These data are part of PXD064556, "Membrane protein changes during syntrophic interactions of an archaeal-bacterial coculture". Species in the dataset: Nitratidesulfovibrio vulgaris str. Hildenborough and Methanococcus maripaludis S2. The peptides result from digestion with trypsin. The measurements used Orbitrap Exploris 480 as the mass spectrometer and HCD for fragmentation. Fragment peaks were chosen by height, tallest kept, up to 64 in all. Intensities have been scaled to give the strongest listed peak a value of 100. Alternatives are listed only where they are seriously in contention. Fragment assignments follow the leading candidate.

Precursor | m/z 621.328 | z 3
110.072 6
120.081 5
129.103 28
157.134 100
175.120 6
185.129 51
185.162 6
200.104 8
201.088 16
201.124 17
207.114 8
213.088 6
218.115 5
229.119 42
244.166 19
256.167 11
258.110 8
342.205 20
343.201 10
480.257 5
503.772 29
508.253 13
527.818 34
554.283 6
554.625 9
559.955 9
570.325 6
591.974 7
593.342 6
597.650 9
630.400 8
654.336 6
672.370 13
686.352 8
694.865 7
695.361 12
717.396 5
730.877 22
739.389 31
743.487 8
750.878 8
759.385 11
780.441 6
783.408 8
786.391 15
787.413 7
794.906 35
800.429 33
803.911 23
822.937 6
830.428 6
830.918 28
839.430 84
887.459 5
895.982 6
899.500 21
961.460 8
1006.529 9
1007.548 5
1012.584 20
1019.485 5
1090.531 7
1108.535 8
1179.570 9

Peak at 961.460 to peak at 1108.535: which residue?
The match is phenylalanine (F): gap 147.075, residue mass 147.068.

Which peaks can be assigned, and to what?
218.115 y_2
961.460 y_9
1108.535 y_10
1179.570 y_11
654.336 y_12^2+
739.389 y_14^2+
803.911 y_15^2+
839.430 y_16^2+
559.955 y_16^3+
597.650 y_17^3+
185.129 b_2
256.167 b_3
787.413 b_15^2+
822.937 b_16^2+
200.104 y_2-H2O
201.088 y_2-NH3
1090.531 y_10-H2O
730.877 y_14-NH3^2+
794.906 y_15-H2O^2+
830.428 y_16-H2O^2+
830.918 y_16-NH3^2+
887.459 y_17-NH3^2+
157.134 a_2
258.110 internal AEG
120.081 immonium F

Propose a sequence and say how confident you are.
ALAEGLKAFGEKKDDAQA, secure